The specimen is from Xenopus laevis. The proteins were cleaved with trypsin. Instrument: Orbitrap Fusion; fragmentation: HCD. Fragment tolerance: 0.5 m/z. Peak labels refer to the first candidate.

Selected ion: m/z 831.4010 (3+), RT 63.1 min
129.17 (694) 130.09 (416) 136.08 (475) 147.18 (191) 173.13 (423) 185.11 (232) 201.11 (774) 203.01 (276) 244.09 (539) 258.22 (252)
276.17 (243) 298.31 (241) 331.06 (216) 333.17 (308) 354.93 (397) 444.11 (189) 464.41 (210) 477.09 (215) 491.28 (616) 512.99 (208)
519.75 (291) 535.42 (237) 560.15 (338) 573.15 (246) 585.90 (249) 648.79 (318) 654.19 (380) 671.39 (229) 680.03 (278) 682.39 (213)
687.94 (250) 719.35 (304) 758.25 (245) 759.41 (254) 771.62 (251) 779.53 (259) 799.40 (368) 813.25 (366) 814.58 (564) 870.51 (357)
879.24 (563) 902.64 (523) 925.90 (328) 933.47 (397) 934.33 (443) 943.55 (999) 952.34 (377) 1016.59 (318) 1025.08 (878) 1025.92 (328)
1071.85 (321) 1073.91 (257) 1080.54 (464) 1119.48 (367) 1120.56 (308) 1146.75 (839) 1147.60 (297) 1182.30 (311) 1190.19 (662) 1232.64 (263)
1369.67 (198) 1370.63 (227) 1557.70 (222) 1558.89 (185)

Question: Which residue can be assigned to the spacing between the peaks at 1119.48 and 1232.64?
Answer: With a residue mass of 113.08, leucine or isoleucine (L/I) matches the gap of 113.16.

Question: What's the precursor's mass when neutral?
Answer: The calculation (m/z − 1.00728) × 3 returns 2491.181 Da.

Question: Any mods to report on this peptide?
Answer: No modification to report.

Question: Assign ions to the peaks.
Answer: 147.18 y1, 276.17 y2, 491.28 y4, 719.35 y6, 933.47 y8, 1119.48 y9, 1232.64 y10, 1369.67 y11, 1557.70 y13, 779.53 y13^2, 879.24 y15^2, 943.55 y16^2, 1025.08 y17^2, 1146.75 y19^2, 1190.19 y20^2, 201.11 b2, 444.11 b4, 129.17 y1-H2O, 258.22 y2-H2O, 771.62 b13-H2O^2, 173.13 a2, 136.08 imm(Y), 1120.56 y9 iso1, 1558.89 y13 iso1

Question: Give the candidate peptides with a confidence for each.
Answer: LSDQYEQASTHLWDVLDSKEK
Estimated confidence: confident